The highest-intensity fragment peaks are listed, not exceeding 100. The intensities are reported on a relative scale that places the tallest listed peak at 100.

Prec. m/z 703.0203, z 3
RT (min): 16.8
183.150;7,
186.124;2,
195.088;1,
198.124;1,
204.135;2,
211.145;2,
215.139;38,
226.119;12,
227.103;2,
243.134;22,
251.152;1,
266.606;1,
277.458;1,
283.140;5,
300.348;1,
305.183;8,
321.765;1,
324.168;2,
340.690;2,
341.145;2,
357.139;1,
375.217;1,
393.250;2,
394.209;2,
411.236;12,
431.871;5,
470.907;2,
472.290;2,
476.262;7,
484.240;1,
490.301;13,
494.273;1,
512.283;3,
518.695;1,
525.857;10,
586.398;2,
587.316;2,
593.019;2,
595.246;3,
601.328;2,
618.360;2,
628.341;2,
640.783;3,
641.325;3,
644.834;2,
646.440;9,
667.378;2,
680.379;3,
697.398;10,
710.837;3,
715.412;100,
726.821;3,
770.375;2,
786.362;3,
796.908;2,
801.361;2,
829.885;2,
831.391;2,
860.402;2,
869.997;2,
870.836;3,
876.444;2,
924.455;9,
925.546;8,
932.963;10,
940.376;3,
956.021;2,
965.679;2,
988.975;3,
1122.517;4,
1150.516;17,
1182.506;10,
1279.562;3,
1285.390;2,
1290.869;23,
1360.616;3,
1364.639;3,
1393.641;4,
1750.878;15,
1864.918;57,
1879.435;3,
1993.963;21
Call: LENGTYRMNCPLPQGKTGK
Conf.: 99%
Modified residues: none | Chemical formula: C89H147N27O28S2 | Calculated monoisotopic mass: 2106.0350 Da | Precursor error: +1.9 ppm | Explained intensity: 69% | Cleavages seen: 11 of 18 | From protein: Chitin-binding protein CbpD (cbpD, Q9I589) | Position in protein: 167-185 | Precursor neutral mass: 2106.039 Da
Fragment assignments:
m/z 183.15: PL-CO internal
m/z 186.12: y2-H2O
m/z 198.12: PQ-CO internal
m/z 204.14: y2
m/z 211.15: PL internal
m/z 215.14: a2
m/z 226.12: PQ internal
m/z 243.13: b2
m/z 283.14: PQG internal
m/z 305.18: y3
m/z 411.24: PQGK internal
m/z 472.29: y5-H2O
m/z 490.30: y5
m/z 512.28: PQGKT internal
m/z 601.33: y6-NH3
m/z 618.36: y6
m/z 697.40: y7-H2O
m/z 715.41: y7
m/z 796.91: y14++
m/z 924.46: y17-NH3++
m/z 925.55: y9
m/z 932.96: y17++
m/z 988.98: y18-NH3++
m/z 1182.51: b10
m/z 1279.56: b11
m/z 1750.88: y16
m/z 1864.92: y17
m/z 1993.96: y18

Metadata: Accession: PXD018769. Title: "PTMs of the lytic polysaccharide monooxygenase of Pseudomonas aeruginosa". The biological material was derived from Pseudomonas aeruginosa. CbpD digested in solution with trypsin or chymotrypsin; peptides desalted on C18 ZipTips in 0.1% TFA; nano HPLC coupled to Q Exactive orbitrap. Conditions of this sample: material: purified CbpD protein. Cleaved with trypsin. Instrument | Q Exactive.